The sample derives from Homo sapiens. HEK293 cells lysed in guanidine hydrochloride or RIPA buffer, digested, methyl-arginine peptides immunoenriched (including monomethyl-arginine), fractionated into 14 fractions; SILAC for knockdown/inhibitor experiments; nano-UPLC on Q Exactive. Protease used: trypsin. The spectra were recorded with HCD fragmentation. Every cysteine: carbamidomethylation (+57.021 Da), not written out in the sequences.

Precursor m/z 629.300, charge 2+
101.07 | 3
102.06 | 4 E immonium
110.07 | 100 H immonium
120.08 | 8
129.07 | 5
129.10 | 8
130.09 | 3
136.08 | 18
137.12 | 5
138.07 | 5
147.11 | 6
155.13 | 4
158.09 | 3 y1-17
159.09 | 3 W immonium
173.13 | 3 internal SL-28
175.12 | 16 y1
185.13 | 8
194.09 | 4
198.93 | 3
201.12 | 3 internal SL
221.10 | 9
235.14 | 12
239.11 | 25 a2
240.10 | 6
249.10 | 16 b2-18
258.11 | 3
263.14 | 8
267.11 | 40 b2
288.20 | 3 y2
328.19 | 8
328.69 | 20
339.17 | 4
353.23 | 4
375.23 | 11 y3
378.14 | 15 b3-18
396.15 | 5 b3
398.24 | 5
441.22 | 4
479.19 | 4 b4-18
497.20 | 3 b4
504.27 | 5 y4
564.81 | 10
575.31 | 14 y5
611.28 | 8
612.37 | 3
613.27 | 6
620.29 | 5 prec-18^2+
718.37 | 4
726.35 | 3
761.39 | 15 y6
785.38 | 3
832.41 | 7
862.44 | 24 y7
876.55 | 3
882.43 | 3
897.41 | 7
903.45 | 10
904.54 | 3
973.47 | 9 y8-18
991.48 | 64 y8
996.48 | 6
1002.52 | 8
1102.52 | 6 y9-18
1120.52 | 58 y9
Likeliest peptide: HEETWAESLR
Confidence: 0.90
Molecular formula: C54H80N16O19; Monoisotopic mass: 1256.5786 Da; Bond coverage: 9 of 9; Protein match: Centrosomal protein of 78 kDa (CEP78, Q5JTW2); Location: 208-217; Taxon: Homo sapiens; Precursor neutral mass: 1256.585 Da; Order not shown by the fragments: none